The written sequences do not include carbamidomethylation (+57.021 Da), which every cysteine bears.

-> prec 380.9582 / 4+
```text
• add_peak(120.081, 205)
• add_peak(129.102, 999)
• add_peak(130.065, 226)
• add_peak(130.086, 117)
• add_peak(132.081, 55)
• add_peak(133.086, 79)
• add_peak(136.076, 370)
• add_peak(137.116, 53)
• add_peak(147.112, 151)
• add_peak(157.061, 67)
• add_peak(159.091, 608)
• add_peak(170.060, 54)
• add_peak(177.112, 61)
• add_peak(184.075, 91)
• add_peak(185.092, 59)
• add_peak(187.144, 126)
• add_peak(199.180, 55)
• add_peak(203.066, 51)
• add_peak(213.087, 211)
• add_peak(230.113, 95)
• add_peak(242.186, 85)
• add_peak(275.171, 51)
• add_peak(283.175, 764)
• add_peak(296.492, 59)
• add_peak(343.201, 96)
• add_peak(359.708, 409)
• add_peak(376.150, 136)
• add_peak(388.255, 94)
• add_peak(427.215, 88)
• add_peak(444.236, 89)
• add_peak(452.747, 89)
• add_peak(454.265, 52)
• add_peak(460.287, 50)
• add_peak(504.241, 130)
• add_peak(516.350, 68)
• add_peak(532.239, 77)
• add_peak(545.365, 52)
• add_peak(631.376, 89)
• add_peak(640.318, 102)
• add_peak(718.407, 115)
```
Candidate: LKPDYWSDKLQK
Reliability: confident
Modified residues: none | Formula: C71H109N17O20 | Calculated mass: 1519.8035 Da | Precursor mass error: +0.1 ppm | Explained intensity: 65% | Source protein: MAX gene-associated protein (MGA, Q8IWI9) | Species: Homo sapiens | Residues the ladder does not order: L1-K2, P3-D4
Identified fragments:
```text
• add_peak(120.081, 205) <?>
• add_peak(129.102, 999) <y1-H2O>
• add_peak(130.065, 226) <?>
• add_peak(130.086, 117) <y1-NH3>
• add_peak(132.081, 55) <?>
• add_peak(133.086, 79) <?>
• add_peak(136.076, 370) <immonium Y>
• add_peak(137.116, 53) <?>
• add_peak(147.112, 151) <y1>
• add_peak(157.061, 67) <?>
• add_peak(159.091, 608) <immonium W>
• add_peak(170.060, 54) <?>
• add_peak(177.112, 61) <?>
• add_peak(184.075, 91) <?>
• add_peak(185.092, 59) <internal PD-CO>
• add_peak(187.144, 126) <?>
• add_peak(199.180, 55) <?>
• add_peak(203.066, 51) <internal SD>
• add_peak(213.087, 211) <internal PD>
• add_peak(230.113, 95) <?>
• add_peak(242.186, 85) <b2>
• add_peak(275.171, 51) <y2>
• add_peak(283.175, 764) <?>
• add_peak(296.492, 59) <?>
• add_peak(343.201, 96) <?>
• add_peak(359.708, 409) <y6^2+>
• add_peak(376.150, 136) <internal PDY>
• add_peak(388.255, 94) <y3>
• add_peak(427.215, 88) <y10^3+>
• add_peak(444.236, 89) <y7-NH3^2+>
• add_peak(452.747, 89) <y7^2+>
• add_peak(454.265, 52) <b4>
• add_peak(460.287, 50) <?>
• add_peak(504.241, 130) <internal KPDY>
• add_peak(516.350, 68) <y4>
• add_peak(532.239, 77) <?>
• add_peak(545.365, 52) <?>
• add_peak(631.376, 89) <y5>
• add_peak(640.318, 102) <y10^2+>
• add_peak(718.407, 115) <y6>
```

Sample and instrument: Species of origin: Homo sapiens. Conditions of this sample: strain: A549; material: cells; treatment: TNF-alpha; extract: FLAG-TNF receptor complex pull-down, in-gel digestion; method: SILAC labelling; fraction: 2. Protease: trypsin. Fragmentation by HCD.